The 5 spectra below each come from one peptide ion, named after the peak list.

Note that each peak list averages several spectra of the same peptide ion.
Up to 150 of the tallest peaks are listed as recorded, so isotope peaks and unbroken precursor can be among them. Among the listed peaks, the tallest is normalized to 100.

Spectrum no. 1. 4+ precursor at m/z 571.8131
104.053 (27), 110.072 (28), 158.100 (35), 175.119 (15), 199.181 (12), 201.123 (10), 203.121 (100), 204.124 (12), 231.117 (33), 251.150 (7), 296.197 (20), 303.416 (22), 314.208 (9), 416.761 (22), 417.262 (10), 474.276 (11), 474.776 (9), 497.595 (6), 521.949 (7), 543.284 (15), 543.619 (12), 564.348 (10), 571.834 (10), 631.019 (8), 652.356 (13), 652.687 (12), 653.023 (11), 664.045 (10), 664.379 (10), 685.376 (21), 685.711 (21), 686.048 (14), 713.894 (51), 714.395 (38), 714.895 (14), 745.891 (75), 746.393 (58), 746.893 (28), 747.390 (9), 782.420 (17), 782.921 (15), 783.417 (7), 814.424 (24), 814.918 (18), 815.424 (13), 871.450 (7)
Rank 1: MVVTLIHPIAM(+15.99)DDGLRFAIR
Match confidence: fairly confident
Ion assignments: 104.053 is immonium M, 110.072 is immonium H, 175.119 is y1, 201.123 is internal VT, 203.121 is a2, 204.124 is a2 isotope, 231.117 is b2, 251.150 is internal IH, 296.197 is internal VTL-H2O, 314.208 is internal VTL, 416.761 is y7 2+, 417.262 is internal LRF, 474.276 is y8 2+, 474.776 is y8 2+ isotope, 497.595 is y13 3+, 543.284 is y14 3+, 543.619 is y14 3+ isotope, 652.356 is y17 3+, 652.687 is y17 3+ isotope, 653.023 is y17 3+ 2nd isotope, 685.376 is y18 3+, 685.711 is y18 3+ isotope, 686.048 is y18 3+ 2nd isotope, 713.894 is y13-CH4SO 2+, 714.395 is y13-CH4SO 2+ isotope, 714.895 is y13-CH4SO 2+ 2nd isotope, 745.891 is y13 2+, 746.393 is y13 2+ isotope, 746.893 is y13 2+ 2nd isotope, 747.390 is y13 2+ 3rd isotope, 782.420 is y14-CH4SO 2+, 782.921 is y14-CH4SO 2+ isotope, 783.417 is y14-CH4SO 2+ 2nd isotope, 814.424 is y14 2+, 814.918 is y14 2+ isotope, 815.424 is y14 2+ 2nd isotope

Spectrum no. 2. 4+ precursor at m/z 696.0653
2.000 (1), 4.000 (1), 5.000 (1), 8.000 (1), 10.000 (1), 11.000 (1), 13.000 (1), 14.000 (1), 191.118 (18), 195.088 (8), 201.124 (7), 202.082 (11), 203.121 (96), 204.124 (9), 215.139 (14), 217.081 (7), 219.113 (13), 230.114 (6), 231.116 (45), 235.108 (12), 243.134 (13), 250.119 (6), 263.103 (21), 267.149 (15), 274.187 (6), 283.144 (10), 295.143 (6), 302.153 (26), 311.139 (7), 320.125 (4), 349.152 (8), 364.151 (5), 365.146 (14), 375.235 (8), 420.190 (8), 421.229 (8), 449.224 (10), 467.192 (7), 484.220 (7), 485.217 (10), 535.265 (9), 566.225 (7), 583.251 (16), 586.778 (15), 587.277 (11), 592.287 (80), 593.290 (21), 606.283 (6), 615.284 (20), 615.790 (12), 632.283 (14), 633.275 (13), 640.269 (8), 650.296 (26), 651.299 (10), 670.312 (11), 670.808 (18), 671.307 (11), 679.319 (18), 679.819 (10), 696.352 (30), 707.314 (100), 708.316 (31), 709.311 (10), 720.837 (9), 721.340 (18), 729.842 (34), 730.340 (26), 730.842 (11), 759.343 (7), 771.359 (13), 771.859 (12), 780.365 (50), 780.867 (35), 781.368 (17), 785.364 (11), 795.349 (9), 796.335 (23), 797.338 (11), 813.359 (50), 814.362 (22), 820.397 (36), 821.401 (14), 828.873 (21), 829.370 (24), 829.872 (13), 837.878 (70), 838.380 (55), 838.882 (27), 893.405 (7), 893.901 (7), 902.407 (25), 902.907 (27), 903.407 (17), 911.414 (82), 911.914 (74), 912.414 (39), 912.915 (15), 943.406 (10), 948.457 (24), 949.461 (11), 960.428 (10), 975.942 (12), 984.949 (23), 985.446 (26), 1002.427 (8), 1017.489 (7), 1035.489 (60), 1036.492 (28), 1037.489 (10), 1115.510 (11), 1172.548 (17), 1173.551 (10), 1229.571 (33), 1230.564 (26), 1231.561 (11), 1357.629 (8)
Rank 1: MVAFSNYFFDTTQGHSQIN(+0.98)GC(+57.02)TVR
Match confidence: confident
Ion assignments: 191.118 is internal AF-CO, 195.088 is internal GH, 201.124 is internal TV, 202.082 is internal SN, 203.121 is a2, 204.124 is a2 isotope, 217.081 is internal DT, 219.113 is internal AF, 230.114 is internal TQ, 231.116 is b2, 235.108 is internal FS, 263.103 is internal FD, 267.149 is internal FF-CO, 274.187 is y2, 283.144 is internal YF-CO, 295.143 is internal FF, 302.153 is b3, 311.139 is internal YF, 349.152 is internal FSN, 364.151 is internal FDT, 365.146 is internal SNY, 375.235 is y3, 420.190 is internal AFSN, 421.229 is a4, 449.224 is b4, 535.265 is y4, 586.778 is y10 2+, 587.277 is y10 2+ isotope, 592.287 is y5, 593.290 is y5 isotope, 606.283 is y11-H2O 2+, 615.284 is y11 2+, 615.790 is y11 2+ isotope, 632.283 is b6-H2O, 633.275 is b6-NH3, 650.296 is b6, 651.299 is b6 isotope, 670.312 is y12-H2O 2+, 670.808 is y12-NH3 2+, 671.307 is y12-NH3 2+ isotope, 679.319 is y12 2+, 679.819 is y12 2+ isotope, 707.314 is y6, 708.316 is y6 isotope, 709.311 is y6 2nd isotope, 720.837 is y13-H2O 2+, 729.842 is y13 2+, 730.340 is y13 2+ isotope, 730.842 is y13 2+ 2nd isotope, 771.359 is y14-H2O 2+, 771.859 is y14-H2O 2+ isotope, 780.365 is y14 2+, 780.867 is y14 2+ isotope, 781.368 is y14 2+ 2nd isotope, 785.364 is a7, 795.349 is b7-H2O, 796.335 is b7-NH3, 797.338 is b7-NH3 isotope, 813.359 is b7, 814.362 is b7 isotope, 820.397 is y7, 821.401 is y7 isotope, 828.873 is y15-H2O 2+, 829.370 is y15-NH3 2+, 829.872 is y15-NH3 2+ isotope, 837.878 is y15 2+, 838.380 is y15 2+ isotope, 838.882 is y15 2+ 2nd isotope, 902.407 is y16-H2O 2+, 902.907 is y16-H2O 2+ isotope, 903.407 is y16-H2O 2+ 2nd isotope, 911.414 is y16 2+, 911.914 is y16 2+ isotope, 912.414 is y16 2+ 2nd isotope, 912.915 is y16 2+ 3rd isotope, 943.406 is b8-NH3, 948.457 is y8, 949.461 is y8 isotope, 960.428 is b8, 975.942 is y17-H2O 2+, 984.949 is y17 2+, 985.446 is y17 2+ isotope, 1035.489 is y9, 1036.492 is y9 isotope, 1037.489 is y9 2nd isotope, 1172.548 is y10, 1173.551 is y10 isotope, 1229.571 is y11, 1230.564 is y11 isotope, 1231.561 is y11 2nd isotope, 1357.629 is y12

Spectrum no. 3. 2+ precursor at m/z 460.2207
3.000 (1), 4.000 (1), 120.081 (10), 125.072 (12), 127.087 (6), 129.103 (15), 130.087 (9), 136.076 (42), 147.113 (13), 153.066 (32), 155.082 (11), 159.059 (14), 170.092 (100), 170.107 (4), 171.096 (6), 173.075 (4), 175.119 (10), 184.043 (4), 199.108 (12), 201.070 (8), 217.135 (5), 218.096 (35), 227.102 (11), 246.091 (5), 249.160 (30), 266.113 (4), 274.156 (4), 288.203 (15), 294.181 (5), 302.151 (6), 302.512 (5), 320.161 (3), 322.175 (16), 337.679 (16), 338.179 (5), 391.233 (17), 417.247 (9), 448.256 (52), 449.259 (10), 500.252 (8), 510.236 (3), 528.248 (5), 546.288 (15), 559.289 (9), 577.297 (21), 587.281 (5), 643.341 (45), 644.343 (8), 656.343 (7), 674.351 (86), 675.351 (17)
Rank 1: NMPEGPFK
Match confidence: confident
Ion assignments: 120.081 is immonium F, 129.103 is y1-H2O, 130.087 is y1-NH3, 147.113 is y1, 218.096 is a2, 246.091 is b2, 294.181 is y2, 302.151 is internal GPF, 337.679 is y6 2+, 338.179 is y6 2+ isotope, 391.233 is y3, 448.256 is y4, 449.259 is y4 isotope, 528.248 is internal PEGPF, 559.289 is y5-H2O, 577.297 is y5, 656.343 is y6-H2O, 674.351 is y6, 675.351 is y6 isotope

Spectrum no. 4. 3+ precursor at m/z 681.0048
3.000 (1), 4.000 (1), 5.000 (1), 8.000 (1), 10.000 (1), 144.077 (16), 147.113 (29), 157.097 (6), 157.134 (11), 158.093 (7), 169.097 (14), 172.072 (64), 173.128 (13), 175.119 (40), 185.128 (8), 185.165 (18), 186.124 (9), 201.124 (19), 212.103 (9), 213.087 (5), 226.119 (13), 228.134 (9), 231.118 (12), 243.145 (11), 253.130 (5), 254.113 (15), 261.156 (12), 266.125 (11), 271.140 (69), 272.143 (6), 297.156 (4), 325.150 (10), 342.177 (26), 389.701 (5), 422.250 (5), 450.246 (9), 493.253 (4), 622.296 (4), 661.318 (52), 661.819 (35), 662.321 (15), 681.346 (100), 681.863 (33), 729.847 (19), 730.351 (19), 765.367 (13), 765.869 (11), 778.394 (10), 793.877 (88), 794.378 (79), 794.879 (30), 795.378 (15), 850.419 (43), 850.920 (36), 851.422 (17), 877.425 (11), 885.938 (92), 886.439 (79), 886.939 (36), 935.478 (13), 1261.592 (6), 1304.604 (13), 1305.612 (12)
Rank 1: NGVAIGAHPSFPDRENFGR
Match confidence: confident
Ion assignments: 144.077 is a2, 157.097 is internal GV, 157.134 is internal AI-CO, 158.093 is y1-NH3, 172.072 is b2, 175.119 is y1, 185.128 is internal AI, 213.087 is internal PD, 228.134 is internal GVA, 243.145 is a3, 253.130 is b3-H2O, 254.113 is b3-NH3, 266.125 is internal GAH, 271.140 is b3, 272.143 is b3 isotope, 325.150 is b4-NH3, 342.177 is b4, 389.701 is y6 2+, 493.253 is y4, 622.296 is y5, 661.318 is y11 2+, 661.819 is y11 2+ isotope, 662.321 is y11 2+ 2nd isotope, 729.847 is y12 2+, 730.351 is y12 2+ isotope, 765.367 is y13 2+, 765.869 is y13 2+ isotope, 778.394 is y6, 793.877 is y14 2+, 794.378 is y14 2+ isotope, 794.879 is y14 2+ 2nd isotope, 795.378 is y14 2+ 3rd isotope, 850.419 is y15 2+, 850.920 is y15 2+ isotope, 851.422 is y15 2+ 2nd isotope, 877.425 is y16-NH3 2+, 885.938 is y16 2+, 886.439 is y16 2+ isotope, 886.939 is y16 2+ 2nd isotope, 935.478 is y17 2+, 1304.604 is y11-NH3, 1305.612 is y11-NH3 isotope

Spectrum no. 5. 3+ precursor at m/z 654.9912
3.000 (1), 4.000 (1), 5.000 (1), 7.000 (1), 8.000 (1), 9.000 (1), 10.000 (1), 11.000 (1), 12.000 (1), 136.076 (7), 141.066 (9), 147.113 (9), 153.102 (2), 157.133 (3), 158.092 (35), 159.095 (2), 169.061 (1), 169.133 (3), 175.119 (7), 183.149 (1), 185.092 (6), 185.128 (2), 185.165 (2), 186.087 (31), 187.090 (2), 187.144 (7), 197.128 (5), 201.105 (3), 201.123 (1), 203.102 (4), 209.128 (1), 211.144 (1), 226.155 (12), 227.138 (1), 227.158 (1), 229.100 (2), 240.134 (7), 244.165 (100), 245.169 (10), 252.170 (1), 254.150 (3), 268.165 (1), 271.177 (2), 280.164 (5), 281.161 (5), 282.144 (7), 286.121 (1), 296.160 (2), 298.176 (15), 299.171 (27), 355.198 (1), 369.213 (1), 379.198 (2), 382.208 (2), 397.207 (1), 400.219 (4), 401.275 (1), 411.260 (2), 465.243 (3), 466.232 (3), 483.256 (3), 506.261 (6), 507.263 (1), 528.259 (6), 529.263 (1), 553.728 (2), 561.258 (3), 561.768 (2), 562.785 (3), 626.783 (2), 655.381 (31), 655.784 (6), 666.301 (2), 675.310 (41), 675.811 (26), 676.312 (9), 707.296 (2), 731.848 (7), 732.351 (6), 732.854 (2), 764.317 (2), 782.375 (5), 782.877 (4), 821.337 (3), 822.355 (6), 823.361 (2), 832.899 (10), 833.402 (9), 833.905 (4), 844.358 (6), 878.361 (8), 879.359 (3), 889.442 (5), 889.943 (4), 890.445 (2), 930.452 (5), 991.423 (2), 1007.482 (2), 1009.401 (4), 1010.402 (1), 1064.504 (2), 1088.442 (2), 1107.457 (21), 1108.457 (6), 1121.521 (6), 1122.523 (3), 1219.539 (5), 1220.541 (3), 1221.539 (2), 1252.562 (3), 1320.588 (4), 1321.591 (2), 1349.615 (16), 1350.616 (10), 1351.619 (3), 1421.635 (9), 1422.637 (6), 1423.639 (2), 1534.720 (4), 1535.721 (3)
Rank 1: NALTTLPMGGGKGGSDFDPK
Match confidence: confident
Ion assignments: 147.113 is y1, 157.133 is internal AL-CO, 158.092 is a2, 159.095 is a2 isotope, 169.061 is b2-NH3, 183.149 is internal LP-CO, 185.092 is internal TT-H2O, 185.128 is internal AL, 186.087 is b2, 187.090 is b2 isotope, 201.105 is internal PM-CO, 203.102 is internal TT, 211.144 is internal LP, 226.155 is y2-H2O, 227.138 is y2-NH3, 227.158 is y2-H2O isotope, 229.100 is internal PM, 244.165 is y2, 245.169 is y2 isotope, 271.177 is a3, 281.161 is b3-H2O, 282.144 is b3-NH3, 286.121 is internal PMG, 299.171 is b3, 382.208 is b4-H2O, 400.219 is b4, 483.256 is b5-H2O, 506.261 is y4, 507.263 is y4 isotope, 528.259 is internal PMGGGK, 529.263 is internal PMGGGK isotope, 626.783 is y13 2+, 666.301 is y14-H2O 2+, 675.310 is y14 2+, 675.811 is y14 2+ isotope, 676.312 is y14 2+ 2nd isotope, 731.848 is y15 2+, 732.351 is y15 2+ isotope, 732.854 is y15 2+ 2nd isotope, 782.375 is y16 2+, 782.877 is y16 2+ isotope, 822.355 is y8, 823.361 is y8 isotope, 832.899 is y17 2+, 833.402 is y17 2+ isotope, 833.905 is y17 2+ 2nd isotope, 889.442 is y18 2+, 889.943 is y18 2+ isotope, 890.445 is y18 2+ 2nd isotope, 1007.482 is y10, 1064.504 is y11, 1121.521 is y12, 1122.523 is y12 isotope, 1252.562 is y13, 1349.615 is y14, 1350.616 is y14 isotope, 1351.619 is y14 2nd isotope

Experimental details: This sample is of Escherichia coli origin. The peptide ions were fragmented by HCD.